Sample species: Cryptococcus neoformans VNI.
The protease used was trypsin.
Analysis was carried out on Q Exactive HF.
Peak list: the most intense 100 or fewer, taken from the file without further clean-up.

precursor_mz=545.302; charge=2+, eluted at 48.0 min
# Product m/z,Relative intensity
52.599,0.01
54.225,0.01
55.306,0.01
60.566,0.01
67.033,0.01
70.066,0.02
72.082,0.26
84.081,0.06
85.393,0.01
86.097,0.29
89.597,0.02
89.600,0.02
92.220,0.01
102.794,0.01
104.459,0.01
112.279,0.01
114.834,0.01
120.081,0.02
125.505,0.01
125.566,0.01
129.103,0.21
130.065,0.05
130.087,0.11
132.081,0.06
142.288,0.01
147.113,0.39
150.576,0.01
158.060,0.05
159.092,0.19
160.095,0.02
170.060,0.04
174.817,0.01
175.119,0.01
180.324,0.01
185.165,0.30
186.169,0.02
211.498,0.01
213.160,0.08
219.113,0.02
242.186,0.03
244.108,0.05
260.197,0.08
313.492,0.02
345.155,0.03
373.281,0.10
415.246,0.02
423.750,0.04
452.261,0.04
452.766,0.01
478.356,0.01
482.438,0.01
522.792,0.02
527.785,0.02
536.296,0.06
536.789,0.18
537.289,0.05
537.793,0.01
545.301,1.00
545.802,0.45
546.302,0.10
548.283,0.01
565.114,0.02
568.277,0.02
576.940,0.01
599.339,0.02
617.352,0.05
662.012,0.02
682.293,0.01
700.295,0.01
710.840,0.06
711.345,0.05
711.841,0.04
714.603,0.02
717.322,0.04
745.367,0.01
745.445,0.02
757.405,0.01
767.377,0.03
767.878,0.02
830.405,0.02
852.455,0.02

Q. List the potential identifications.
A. WGTKEDLLK
Chance of being right: 99%
Alternatives: n/a

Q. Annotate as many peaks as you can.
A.
- imm(K-NH3), 84.081
- imm(L/I), 86.097
- y1-H2O, 129.103
- y1-NH3, 130.087
- y1, 147.113
- imm(W), 159.092
- imm(W) isotope, 160.095
- y2-H2O, 242.186
- b2, 244.108
- y2, 260.197
- b3, 345.155
- y3, 373.281
- y7^2, 423.750
- y8^2, 452.261
- y8^2 isotope, 452.766
- parent-H2O^2, 536.296
- parent-NH3^2, 536.789
- parent-NH3^2 isotope, 537.289
- parent-NH3^2 2nd isotope, 537.793
- parent^2, 545.301
- parent^2 isotope, 545.802
- parent^2 2nd isotope, 546.302
- y5-H2O, 599.339
- y5, 617.352
- b6-NH3, 700.295
- b6, 717.322
- y6, 745.445
- b7, 830.405

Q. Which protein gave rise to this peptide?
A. Alpha-amylase (CNAG_03146, J9VPG5), residues 145 to 153.